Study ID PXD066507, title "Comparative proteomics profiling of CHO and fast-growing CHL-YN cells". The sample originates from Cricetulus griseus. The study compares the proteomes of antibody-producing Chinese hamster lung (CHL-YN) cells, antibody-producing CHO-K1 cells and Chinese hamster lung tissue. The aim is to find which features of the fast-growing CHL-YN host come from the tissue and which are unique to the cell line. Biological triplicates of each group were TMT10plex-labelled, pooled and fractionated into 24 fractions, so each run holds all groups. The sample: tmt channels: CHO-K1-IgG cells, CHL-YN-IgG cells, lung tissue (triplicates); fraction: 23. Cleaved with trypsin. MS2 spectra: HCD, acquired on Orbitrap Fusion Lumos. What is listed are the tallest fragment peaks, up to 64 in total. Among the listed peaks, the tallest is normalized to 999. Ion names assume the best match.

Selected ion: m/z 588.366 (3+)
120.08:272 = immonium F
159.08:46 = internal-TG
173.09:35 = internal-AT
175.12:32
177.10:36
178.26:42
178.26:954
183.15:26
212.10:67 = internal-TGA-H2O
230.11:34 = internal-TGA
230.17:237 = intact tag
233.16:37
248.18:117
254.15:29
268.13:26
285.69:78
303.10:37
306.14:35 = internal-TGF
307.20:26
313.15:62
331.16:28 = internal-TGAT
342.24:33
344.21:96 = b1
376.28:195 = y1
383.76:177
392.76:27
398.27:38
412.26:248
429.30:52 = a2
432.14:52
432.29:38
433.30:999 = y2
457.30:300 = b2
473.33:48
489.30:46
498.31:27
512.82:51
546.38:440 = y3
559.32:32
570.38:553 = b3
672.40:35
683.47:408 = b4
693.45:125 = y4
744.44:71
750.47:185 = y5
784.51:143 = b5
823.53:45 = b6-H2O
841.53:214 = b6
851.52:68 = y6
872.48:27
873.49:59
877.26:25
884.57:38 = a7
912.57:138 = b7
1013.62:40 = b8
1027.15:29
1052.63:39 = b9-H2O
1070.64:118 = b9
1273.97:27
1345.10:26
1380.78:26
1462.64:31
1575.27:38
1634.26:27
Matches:
  (tmt)-NILLTGATGFLGK(tmt): 99%
Calculated monoisotopic mass: 1762.0759 Da; Backbone bonds with an ion: 12 of 12; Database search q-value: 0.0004; Organism: Cricetulus griseus; Measured neutral mass: 1762.076 Da; Order not shown by the fragments: none